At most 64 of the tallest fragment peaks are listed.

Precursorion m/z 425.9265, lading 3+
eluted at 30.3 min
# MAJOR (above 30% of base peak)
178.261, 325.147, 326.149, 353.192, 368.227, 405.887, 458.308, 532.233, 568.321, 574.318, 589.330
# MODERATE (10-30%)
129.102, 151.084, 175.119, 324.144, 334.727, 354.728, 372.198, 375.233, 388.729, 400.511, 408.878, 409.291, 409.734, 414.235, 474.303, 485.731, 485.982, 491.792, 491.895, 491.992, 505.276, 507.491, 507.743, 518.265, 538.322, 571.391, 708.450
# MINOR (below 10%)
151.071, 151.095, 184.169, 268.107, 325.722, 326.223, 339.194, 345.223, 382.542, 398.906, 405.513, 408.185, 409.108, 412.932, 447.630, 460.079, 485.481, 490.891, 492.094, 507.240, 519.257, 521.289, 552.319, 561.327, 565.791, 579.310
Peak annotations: 175.119 -> y1; 345.223 -> y3; 458.308 -> y4; 571.391 -> y5; 708.450 -> y6; 354.728 -> y6^2+; 372.198 -> b3; 568.321 -> b5; 353.192 -> b6^2+; 409.734 -> b7^2+
ID: RSQPVHILAVR
ID confidence: high
Modified residues: none | Molecular formula: C56H98N20O14 | Calculated monoisotopic mass: 1274.7571 Da | Precursor error: +0.4 ppm | Matched intensity: 19% | Backbone bonds with an ion: 6 of 10 | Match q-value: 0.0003 | Protein match: Growth factor receptor-bound protein 10 (GRB10, Q13322) | Protein positions: 111-121 | Species: Homo sapiens | Measured neutral mass: 1274.758 Da | Stretches of unproven order: R1-Q3, P4-V5, A9-V10

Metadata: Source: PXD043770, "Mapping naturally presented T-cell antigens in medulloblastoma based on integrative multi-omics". Origin (species): Homo sapiens. Sample conditions: material: brain tumor tissue; clinical group: medulloblastoma; extract: HLA class I immunoprecipitation (W6/32). Was there a digestion step? No, the peptides were measured without protease treatment. Instrument: Orbitrap Fusion Lumos (fragmentation by CID).